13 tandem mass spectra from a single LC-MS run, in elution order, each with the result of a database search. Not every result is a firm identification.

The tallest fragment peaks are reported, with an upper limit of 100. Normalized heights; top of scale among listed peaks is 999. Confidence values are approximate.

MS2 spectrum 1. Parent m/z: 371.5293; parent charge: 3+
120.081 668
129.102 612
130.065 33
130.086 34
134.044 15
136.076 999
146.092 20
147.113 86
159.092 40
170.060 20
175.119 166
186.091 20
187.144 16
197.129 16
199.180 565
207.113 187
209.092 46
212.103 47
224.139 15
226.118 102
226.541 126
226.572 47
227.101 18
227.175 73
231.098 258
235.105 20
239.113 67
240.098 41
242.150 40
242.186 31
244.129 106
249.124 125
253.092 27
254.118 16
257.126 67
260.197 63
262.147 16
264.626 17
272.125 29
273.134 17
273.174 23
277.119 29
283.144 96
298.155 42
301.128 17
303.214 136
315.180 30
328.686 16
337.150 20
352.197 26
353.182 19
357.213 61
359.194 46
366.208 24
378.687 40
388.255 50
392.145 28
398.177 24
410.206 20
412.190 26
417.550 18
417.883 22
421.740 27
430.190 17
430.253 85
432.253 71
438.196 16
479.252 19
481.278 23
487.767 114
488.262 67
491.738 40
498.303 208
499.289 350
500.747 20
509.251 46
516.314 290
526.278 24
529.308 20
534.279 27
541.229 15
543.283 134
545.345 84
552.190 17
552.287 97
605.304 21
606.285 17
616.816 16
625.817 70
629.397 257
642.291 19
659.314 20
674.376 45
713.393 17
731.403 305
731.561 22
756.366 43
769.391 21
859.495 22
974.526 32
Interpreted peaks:
134.044	y1
231.098	y2
359.194	y3
659.314	y5
756.366	y6
378.687	y6 2+
242.186	b2
357.213	b3
264.626	y4-NH3 2+
642.291	y5-NH3
491.738	y8-NH3 2+
159.092	imm W
Proposed peptide: IKDPNWKPD (75%) or anything else (25%)

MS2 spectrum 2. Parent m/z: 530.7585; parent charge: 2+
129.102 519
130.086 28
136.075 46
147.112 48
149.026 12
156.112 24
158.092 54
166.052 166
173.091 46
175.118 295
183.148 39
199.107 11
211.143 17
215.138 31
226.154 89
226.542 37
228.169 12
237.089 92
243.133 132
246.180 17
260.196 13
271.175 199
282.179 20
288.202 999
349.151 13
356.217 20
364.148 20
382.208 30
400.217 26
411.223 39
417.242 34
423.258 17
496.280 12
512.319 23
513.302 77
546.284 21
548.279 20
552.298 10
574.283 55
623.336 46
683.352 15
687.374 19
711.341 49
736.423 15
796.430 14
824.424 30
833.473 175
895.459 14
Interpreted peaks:
166.052	y1
237.089	y2
548.279	b6
711.341	b7
824.424	b8
895.459	b9
173.091	y2-CH4SO
796.430	a8
136.075	imm Y
Proposed peptide: KAYGGAYIAM(ox) (60%) or anything else (40%)

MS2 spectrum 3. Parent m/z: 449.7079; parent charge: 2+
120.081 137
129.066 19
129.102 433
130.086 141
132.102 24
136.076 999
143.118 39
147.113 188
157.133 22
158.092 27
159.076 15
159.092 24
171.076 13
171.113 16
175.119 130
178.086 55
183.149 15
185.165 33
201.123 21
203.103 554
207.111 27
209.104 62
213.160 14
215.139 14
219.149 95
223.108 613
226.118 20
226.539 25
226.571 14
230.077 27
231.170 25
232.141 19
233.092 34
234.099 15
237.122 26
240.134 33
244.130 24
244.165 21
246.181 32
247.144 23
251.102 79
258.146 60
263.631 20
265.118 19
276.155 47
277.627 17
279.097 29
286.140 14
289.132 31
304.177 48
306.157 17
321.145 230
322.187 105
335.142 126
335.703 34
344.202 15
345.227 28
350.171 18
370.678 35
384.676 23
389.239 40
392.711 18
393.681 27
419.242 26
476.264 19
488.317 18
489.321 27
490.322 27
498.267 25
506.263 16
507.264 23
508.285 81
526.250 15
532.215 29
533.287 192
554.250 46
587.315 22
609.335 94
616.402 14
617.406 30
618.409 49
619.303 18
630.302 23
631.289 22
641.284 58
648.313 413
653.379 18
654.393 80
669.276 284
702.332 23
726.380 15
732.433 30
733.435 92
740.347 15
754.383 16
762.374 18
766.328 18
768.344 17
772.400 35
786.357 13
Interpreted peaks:
175.119	y1
306.157	y2
419.242	y3
476.264	y4
533.287	y5
648.313	y6
251.102	b2
158.092	y1-NH3
289.132	y2-NH3
630.302	y6-H2O
631.289	y6-NH3
233.092	b2-H2O
223.108	a2
230.077	DGG internal
136.076	imm Y
Proposed peptide: SYDGGLMR (99%)

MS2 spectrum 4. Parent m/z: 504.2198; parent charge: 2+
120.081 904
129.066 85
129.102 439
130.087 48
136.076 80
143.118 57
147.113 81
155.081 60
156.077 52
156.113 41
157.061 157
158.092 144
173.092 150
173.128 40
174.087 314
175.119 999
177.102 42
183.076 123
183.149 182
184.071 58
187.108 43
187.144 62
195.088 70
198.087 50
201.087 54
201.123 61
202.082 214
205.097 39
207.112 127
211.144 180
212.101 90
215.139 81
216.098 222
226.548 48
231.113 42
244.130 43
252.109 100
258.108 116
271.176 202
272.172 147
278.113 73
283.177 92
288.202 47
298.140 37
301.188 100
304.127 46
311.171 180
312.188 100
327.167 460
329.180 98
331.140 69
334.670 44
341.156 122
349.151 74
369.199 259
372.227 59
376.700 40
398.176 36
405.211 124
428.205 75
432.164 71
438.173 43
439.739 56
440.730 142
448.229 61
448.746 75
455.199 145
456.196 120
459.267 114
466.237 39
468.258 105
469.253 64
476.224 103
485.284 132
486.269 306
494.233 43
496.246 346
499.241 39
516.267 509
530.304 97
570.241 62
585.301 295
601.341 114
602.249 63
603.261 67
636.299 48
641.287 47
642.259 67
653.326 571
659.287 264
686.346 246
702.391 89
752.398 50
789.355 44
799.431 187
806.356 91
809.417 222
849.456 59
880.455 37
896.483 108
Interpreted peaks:
341.156	y3
398.176	y4
455.199	y5
659.287	y7
806.356	y8
202.082	b2
349.151	b3
438.173	y5-NH3
642.259	y7-NH3
184.071	b2-H2O
331.140	b3-H2O
174.087	a2
120.081	imm F
Proposed peptide: NSFGFGGHNA (75%) or anything else (25%)

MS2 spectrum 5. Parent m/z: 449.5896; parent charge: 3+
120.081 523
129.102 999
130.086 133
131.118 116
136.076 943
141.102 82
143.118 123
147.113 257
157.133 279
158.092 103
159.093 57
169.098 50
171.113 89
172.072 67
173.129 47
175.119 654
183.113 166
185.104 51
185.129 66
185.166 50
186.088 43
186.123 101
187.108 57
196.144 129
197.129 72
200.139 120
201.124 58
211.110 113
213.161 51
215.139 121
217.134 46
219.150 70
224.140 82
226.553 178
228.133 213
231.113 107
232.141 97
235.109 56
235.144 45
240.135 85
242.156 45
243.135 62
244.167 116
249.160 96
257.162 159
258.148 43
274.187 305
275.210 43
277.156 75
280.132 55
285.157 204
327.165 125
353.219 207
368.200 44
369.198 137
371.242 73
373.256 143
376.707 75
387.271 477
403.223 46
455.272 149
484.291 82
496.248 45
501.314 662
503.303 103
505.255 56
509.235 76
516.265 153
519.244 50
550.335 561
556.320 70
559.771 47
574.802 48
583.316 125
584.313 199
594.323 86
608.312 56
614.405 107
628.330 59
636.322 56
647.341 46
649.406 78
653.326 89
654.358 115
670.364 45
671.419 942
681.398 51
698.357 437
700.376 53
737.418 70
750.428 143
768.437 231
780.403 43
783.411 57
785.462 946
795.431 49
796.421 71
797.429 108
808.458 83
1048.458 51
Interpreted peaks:
175.119	y1
274.187	y2
387.271	y3
550.335	y4
649.406	y5
455.272	b4
584.313	b5
698.357	b6
797.429	b7
158.092	y1-NH3
257.162	y2-NH3
780.403	b7-NH3
556.320	a5
670.364	a6
136.076	imm Y
Proposed peptide: ARINENVYIVR (99%)

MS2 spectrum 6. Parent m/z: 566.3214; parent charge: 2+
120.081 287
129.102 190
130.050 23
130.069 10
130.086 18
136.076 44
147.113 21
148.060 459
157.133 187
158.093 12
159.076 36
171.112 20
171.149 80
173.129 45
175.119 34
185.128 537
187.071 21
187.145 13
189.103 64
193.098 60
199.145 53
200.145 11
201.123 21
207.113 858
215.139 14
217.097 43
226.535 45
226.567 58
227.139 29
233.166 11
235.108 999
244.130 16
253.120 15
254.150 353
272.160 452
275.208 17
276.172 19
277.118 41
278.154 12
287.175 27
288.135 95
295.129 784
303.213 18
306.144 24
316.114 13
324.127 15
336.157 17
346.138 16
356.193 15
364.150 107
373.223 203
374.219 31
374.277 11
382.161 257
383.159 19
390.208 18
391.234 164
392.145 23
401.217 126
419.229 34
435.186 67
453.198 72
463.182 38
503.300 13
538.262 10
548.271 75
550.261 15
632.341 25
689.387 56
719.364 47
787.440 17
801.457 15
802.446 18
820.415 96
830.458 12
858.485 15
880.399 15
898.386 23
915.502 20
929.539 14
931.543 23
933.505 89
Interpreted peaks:
175.119	y1
390.208	y4
503.300	y5
632.341	y6
719.364	y7
820.415	y8
933.505	y9
199.145	b2
158.093	y1-NH3
915.502	y9-H2O
171.149	a2
Proposed peptide: VVITSEIASGR (80%) or anything else (20%)

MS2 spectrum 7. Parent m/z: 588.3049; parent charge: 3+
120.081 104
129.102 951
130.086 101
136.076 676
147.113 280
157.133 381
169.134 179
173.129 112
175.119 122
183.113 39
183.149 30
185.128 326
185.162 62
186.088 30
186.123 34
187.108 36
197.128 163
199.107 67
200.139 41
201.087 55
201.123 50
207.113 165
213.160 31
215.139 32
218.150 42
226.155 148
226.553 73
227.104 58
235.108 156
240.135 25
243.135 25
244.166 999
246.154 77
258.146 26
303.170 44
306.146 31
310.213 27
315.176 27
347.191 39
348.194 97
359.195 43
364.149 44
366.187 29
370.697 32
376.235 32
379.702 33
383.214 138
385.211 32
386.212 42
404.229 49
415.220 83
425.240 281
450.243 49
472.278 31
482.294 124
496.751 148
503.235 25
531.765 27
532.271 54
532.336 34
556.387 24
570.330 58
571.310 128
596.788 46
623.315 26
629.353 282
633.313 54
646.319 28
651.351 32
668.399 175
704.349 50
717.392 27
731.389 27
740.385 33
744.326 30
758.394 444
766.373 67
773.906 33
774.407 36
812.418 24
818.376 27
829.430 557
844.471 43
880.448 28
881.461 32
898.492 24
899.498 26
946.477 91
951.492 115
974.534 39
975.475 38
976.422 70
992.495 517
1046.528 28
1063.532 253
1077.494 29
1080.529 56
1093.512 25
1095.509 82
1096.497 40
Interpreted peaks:
147.113	y1
244.166	y2
359.195	y3
472.278	y4
668.399	y6
898.492	y8
200.139	b2
404.229	b4
1095.509	b9
596.788	b10 2+
646.319	b11 2+
129.102	y1-H2O
130.086	y1-NH3
226.155	y2-H2O
881.461	y8-NH3
183.113	b2-NH3
240.135	b3-NH3
120.081	b3-H2O 2+
1077.494	b9-H2O
376.235	a4
899.498	y8 isotope
Proposed peptide: KAGFKW(diox)DTEPVIDPK (85%) or anything else (15%)

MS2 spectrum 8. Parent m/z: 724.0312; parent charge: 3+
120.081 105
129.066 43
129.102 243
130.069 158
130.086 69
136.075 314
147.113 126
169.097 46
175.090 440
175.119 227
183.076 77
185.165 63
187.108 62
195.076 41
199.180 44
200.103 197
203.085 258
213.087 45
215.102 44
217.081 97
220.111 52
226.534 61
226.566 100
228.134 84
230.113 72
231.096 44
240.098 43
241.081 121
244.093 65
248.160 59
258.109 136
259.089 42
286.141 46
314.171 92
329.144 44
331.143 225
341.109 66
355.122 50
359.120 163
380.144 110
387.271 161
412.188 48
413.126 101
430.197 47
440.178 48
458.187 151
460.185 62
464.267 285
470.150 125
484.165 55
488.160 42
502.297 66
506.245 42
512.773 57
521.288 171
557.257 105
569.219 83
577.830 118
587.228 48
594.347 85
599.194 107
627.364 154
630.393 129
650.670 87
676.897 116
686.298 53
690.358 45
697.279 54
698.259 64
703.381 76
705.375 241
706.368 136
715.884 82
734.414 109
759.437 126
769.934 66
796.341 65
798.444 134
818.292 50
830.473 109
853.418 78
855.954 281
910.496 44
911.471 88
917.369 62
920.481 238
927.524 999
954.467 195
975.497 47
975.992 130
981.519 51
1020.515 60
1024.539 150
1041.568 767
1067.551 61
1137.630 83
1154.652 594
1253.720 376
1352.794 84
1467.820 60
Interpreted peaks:
175.119	y1
387.271	y3
502.297	y4
630.393	y5
759.437	y6
830.473	y7
927.524	y8
464.267	y8 2+
1041.568	y9
521.288	y9 2+
1154.652	y10
577.830	y10 2+
1253.720	y11
627.364	y11 2+
1352.794	y12
676.897	y12 2+
1467.820	y13
734.414	y13 2+
769.934	y14 2+
798.444	y15 2+
855.954	y16 2+
920.481	y17 2+
203.085	b2
331.143	b3
460.185	b4
818.292	b8
917.369	b9
910.496	y8-NH3
1024.539	y9-NH3
512.773	y9-NH3 2+
1137.630	y10-NH3
911.471	y17-H2O 2+
975.497	y18-H2O 2+
975.992	y18-NH3 2+
175.090	a2
129.066	GA internal
169.097	PA internal
187.108	DV-CO internal
200.103	AQ internal
215.102	DV internal
228.134	IN internal
230.113	QE-CO internal
240.098	QE-H2O internal
244.093	N(deam)GA internal
258.109	QE internal
286.141	ADV internal
314.171	DVV internal
329.144	AQE internal
359.120	N(deam)GAD internal
Proposed peptide: MAQEN(deam)GADVVINPAEKDLVR (99%)

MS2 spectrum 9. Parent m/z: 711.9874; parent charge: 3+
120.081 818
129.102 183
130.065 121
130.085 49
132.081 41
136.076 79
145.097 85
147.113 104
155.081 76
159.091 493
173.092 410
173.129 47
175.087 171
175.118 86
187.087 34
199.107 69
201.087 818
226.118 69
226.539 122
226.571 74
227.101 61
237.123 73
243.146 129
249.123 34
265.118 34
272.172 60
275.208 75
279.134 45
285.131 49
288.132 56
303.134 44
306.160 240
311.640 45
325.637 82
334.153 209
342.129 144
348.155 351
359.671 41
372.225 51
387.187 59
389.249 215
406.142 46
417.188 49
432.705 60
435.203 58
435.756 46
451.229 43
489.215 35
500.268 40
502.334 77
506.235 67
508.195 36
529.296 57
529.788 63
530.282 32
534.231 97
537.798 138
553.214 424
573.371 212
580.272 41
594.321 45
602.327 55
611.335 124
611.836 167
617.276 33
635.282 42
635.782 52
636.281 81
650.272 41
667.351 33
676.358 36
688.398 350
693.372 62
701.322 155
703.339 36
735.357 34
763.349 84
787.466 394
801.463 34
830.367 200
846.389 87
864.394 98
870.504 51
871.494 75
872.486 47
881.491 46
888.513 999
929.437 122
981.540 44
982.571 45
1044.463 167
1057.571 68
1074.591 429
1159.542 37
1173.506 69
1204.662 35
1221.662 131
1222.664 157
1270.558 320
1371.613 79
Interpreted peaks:
175.118	y1
451.229	y3
226.118	y3 2+
701.322	y5
830.367	y6
929.437	y7
1044.463	y8
1173.506	y9
1270.558	y10
635.782	y10 2+
1371.613	y11
617.276	y16 3+
285.131	b2
553.214	b5
650.272	b6
325.637	b6 2+
763.349	b7
864.394	b8
432.705	b8 2+
846.389	b8-H2O
735.357	a7
342.129	PED internal
120.081	imm F
136.076	imm Y
Proposed peptide: FHN(-nh3)GNPLTPEDVEYSFER (40%) or FHNGN(-nh3)PLTPEDVEYSFER (35%) or anything else (25%)
Too few site-determining ions to place the modification firmly.

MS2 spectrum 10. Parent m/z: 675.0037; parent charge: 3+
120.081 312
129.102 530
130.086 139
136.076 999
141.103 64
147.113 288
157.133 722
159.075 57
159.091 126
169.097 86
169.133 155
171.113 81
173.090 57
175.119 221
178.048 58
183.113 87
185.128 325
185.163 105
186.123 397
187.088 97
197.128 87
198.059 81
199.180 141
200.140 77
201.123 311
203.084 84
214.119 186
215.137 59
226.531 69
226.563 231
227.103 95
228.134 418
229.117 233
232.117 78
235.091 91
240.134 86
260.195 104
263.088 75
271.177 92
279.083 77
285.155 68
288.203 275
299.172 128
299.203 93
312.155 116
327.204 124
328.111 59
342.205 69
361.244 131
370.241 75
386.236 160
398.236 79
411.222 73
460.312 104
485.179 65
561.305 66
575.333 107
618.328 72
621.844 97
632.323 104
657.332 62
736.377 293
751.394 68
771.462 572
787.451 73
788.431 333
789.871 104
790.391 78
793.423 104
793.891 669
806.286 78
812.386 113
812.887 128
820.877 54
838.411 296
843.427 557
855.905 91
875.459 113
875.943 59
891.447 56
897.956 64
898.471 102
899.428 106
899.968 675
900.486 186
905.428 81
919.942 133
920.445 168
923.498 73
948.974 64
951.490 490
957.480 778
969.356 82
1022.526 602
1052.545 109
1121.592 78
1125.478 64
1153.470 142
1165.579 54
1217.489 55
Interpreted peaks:
147.113	y1
260.195	y2
361.244	y3
460.312	y4
575.333	y5
771.462	y7
386.236	y7 2+
838.411	y15 2+
919.942	y16 2+
185.128	b2
1153.470	b10
129.102	y1-H2O
130.086	y1-NH3
157.133	a2
1125.478	a10
312.155	PVD internal
411.222	VPVD internal
136.076	imm Y
920.445	y16 2+ isotope
Proposed peptide: AIYPENDAQEVPVDVTLK and a sodium ion in place of a proton (+21.982 Da), position not fixed by the fragments (90%)

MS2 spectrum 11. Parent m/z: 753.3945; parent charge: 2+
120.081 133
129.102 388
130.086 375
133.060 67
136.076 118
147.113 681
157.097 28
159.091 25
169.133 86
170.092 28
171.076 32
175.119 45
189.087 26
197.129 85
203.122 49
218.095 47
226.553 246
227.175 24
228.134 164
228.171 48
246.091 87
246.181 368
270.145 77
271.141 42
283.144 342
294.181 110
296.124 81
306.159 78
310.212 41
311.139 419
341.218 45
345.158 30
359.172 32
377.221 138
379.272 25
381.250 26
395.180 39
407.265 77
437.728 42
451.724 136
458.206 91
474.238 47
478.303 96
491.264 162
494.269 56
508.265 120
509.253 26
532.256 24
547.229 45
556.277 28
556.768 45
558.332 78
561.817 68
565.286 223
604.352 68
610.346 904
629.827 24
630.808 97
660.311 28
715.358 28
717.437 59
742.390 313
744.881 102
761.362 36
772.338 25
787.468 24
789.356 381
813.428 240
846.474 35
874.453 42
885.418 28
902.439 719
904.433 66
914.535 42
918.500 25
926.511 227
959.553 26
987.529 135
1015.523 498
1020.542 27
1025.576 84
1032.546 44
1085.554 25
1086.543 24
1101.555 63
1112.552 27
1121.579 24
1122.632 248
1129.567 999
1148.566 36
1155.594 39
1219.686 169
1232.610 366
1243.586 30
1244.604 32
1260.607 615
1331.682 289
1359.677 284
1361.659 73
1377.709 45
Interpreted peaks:
147.113	y1
246.181	y2
377.221	y3
491.264	y4
604.352	y5
717.437	y6
846.474	y7
959.553	y8
558.332	y9 2+
547.229	b5
660.311	b6
789.356	b7
395.180	b7 2+
902.439	b8
451.724	b8 2+
1015.523	b9
508.265	b9 2+
1129.567	b10
565.286	b10 2+
1260.607	b11
630.808	b11 2+
1359.677	b12
129.102	y1-H2O
130.086	y1-NH3
228.171	y2-H2O
474.238	y4-NH3
885.418	b8-NH3
556.277	b10-H2O 2+
556.768	b10-NH3 2+
1243.586	b11-NH3
761.362	a7
987.529	a9
1232.610	a11
1331.682	a12
744.881	parent-NH3 2+
218.095	NM-CO internal
227.175	II internal
228.134	IN internal
246.091	NM internal
341.218	IIN internal
345.158	NMV internal
359.172	INM internal
Proposed peptide: SGMDRLEIINMVK (99%)

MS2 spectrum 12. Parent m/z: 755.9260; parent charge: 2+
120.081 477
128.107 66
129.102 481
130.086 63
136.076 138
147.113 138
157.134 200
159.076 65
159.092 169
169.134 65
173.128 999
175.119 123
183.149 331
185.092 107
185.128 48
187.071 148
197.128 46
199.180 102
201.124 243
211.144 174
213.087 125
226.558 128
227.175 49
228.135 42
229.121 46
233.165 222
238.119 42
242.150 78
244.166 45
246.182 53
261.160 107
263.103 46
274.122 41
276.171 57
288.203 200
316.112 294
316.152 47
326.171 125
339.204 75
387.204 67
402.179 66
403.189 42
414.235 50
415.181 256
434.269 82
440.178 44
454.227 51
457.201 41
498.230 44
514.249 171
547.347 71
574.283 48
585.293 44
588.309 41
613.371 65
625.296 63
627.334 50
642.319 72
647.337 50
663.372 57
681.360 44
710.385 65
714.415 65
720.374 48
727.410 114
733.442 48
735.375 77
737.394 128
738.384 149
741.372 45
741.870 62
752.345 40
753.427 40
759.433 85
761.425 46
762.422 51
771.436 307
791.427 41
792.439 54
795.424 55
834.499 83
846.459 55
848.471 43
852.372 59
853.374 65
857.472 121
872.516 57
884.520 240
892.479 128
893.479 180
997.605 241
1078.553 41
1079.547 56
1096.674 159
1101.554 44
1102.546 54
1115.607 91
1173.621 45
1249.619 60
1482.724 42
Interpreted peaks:
175.119	y1
288.203	y2
613.371	y5
714.415	y6
771.436	y7
884.520	y8
997.605	y9
1096.674	y10
187.071	b2
316.112	b3
415.181	b4
514.249	b5
627.334	b6
753.427	y7-H2O
159.076	a2
326.171	PID internal
Proposed peptide: DAEVVIIGTPIDLR (99%)

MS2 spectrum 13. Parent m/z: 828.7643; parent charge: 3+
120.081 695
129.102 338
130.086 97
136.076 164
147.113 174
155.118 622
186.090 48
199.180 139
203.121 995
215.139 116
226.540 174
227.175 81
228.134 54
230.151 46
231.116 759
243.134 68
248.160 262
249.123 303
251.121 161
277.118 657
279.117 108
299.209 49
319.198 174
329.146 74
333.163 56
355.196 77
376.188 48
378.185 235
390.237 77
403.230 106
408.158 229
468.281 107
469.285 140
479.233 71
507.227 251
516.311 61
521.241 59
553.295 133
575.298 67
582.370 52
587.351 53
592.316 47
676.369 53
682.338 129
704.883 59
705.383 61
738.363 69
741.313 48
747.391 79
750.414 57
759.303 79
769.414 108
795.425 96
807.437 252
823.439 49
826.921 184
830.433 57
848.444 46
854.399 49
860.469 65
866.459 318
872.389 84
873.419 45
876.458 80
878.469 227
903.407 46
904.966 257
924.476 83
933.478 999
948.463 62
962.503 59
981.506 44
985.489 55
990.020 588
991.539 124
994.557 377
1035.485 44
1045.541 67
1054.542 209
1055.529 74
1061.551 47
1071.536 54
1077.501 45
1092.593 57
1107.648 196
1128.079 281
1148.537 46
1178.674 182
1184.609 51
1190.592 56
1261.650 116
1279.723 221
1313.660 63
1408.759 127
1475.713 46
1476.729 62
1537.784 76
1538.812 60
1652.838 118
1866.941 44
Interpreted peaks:
147.113	y1
403.230	y4
516.311	y5
587.351	y6
750.414	y7
807.437	y8
878.469	y9
991.539	y10
1092.593	y11
227.175	b2
962.503	b9
1061.551	b10
1190.592	b11
1261.650	b12
129.102	y1-H2O
130.086	y1-NH3
1475.713	b14-H2O
738.363	b14-H2O 2+
830.433	b16-H2O 2+
199.180	a2
136.076	imm Y
Proposed peptide: ILEGDPHSIVEAMTIAGYAIGAQK (90%)

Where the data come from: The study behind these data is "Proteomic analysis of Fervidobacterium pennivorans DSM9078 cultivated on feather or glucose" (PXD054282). Taxonomy: Fervidobacterium pennivorans DSM 9078. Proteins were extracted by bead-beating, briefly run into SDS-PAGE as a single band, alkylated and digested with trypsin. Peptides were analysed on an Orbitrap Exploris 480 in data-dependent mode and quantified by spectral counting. Sample conditions: strain: DSM 9078; genome: CP003260. Enzyme used for proteolysis: trypsin. Acquisition instrument: Orbitrap Exploris 480.